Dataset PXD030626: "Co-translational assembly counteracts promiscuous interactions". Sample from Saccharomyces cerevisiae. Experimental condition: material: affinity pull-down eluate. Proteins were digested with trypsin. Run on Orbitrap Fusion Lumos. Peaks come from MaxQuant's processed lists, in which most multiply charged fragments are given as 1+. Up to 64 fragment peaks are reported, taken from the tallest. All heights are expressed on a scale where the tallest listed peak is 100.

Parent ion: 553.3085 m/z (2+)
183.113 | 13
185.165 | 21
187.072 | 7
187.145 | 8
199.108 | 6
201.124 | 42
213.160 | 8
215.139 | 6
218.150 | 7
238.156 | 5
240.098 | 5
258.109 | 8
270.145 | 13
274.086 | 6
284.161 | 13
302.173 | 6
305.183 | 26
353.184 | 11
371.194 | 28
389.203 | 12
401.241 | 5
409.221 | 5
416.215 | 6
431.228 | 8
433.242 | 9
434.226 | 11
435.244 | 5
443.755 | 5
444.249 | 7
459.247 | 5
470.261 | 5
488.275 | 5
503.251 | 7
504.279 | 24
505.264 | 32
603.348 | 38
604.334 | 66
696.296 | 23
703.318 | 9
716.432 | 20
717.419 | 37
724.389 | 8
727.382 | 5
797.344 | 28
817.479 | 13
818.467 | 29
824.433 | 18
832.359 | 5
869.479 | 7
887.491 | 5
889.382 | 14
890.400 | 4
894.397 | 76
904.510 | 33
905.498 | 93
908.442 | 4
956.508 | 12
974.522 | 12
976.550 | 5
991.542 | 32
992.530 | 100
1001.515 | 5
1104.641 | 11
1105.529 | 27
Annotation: b2-H2O 183.113, int(IV-CO) 185.165, int(TI-CO) 187.145, b2 201.124, int(IV) 213.160, int(TI) 215.139, y2 218.150, b3-H2O 270.145, int(STI-H2O) 284.161, int(STI) 302.173, y3 305.183, b4-H2O 371.194, b4 389.203, int(STIV) 401.241, y4-H2O 416.215, y4 434.226, y9-H2O 2+ 444.249, y5 505.264, y6 604.334, y7 717.419, y8 818.467, y9-H2O 887.491, y9 905.498, y10-H2O 974.522, y10 992.530
Proposed sequence: ISSTIVAQ[+0.9840]SAK
Certainty: 95%
Close rivals: none in contention
Molecular formula: C47H84N12O18; Calculated monoisotopic mass: 1104.6027 Da; Precursor mass error: -0.2 ppm; Cleavages seen: 9 of 10; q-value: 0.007; Precursor neutral mass: 1104.602 Da